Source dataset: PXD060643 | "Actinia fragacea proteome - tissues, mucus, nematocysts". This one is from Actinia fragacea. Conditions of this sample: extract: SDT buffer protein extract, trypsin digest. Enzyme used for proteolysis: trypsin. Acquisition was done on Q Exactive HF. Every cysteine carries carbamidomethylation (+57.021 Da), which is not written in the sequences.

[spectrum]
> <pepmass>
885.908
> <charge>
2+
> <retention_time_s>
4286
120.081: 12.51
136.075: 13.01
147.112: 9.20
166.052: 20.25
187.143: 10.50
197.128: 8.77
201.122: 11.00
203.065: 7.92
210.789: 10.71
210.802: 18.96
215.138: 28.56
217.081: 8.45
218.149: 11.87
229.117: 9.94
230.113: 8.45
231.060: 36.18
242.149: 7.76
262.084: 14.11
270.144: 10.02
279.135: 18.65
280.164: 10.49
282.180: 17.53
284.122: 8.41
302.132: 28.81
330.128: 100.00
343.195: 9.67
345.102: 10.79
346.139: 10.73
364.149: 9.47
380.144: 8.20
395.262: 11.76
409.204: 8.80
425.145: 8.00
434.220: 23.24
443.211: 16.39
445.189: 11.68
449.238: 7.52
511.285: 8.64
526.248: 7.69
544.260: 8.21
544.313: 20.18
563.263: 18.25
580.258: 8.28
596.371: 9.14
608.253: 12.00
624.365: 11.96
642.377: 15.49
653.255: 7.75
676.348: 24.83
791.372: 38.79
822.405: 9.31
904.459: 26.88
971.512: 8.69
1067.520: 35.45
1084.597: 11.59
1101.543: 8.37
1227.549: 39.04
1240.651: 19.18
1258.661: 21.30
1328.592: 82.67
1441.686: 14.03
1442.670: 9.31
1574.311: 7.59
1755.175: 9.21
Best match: DDVITCYLDLESEAK
Estimated confidence: 0.99
Could also be: none in contention
Elemental formula: C75H119N17O30S
Monoisotopic mass: 1769.8029 Da
Intensity explained: 61%
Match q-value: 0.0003
Protein match: Heterogeneous nuclear ribonucleoprotein U-like protein 1 (LOC116303734, A0A6P8IS67)
Ions assigned:
y1 147.112
y2 218.149
y4 434.220
y5 563.263
y6 676.348
y7 791.372
y8 904.459
y9 1067.520
y10 1227.549
y11 1328.592
y12 1441.686
b2 231.060
b3 330.128
b4 443.211
b5 544.260
y2-NH3 201.122
b5-H2O 526.248
a2 203.065
a3 302.132
int IT-CO 187.143
int IT-H2O 197.128
int IT 215.138
int ES 217.081
int LD 229.117
int TC 262.084
int TCY 425.145
int DLES 445.189
Y immonium 136.075